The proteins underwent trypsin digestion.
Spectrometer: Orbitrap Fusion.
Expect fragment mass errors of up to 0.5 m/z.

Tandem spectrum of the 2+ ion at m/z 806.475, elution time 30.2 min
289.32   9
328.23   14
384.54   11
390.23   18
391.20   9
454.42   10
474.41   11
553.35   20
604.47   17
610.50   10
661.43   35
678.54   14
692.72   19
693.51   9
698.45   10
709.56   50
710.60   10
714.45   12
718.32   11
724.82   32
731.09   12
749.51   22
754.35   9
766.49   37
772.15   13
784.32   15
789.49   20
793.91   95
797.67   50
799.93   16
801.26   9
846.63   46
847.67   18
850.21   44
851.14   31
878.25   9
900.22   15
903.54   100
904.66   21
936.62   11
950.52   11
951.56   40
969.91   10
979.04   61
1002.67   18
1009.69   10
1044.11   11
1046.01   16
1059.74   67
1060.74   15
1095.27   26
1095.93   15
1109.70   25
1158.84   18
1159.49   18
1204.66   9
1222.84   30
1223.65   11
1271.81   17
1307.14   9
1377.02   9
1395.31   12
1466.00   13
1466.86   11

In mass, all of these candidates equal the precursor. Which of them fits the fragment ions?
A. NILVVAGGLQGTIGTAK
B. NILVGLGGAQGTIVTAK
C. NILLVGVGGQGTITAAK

Which one? C, NILLVGVGGQGTITAAK. How many b and y ions match? 7 for A, 7 for B and 22 for C.

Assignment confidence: confident, 99%
Annotation: y3 = 289.32, y4 = 390.23, b4 = 454.42, b5 = 553.35, y6 = 604.47, b6 = 610.50, y7 = 661.43, b7 = 709.56, b7 iso1 = 710.60, b8-17 or y16^2+ = 749.51, b8 = 766.49, y8 = 789.49, precursor-18^2+ = 797.67, y9 = 846.63, y9 iso1 = 847.67, y10 = 903.54, y10 iso1 = 904.66, b10 = 951.56, y11 = 1002.67, y12 = 1059.74, y12 iso1 = 1060.74, b12 = 1109.70, y13 = 1158.84, b13-18 = 1204.66, b13 = 1222.84, b13 iso1 = 1223.65, y14 = 1271.81, b16 = 1466.00, b16 iso1 = 1466.86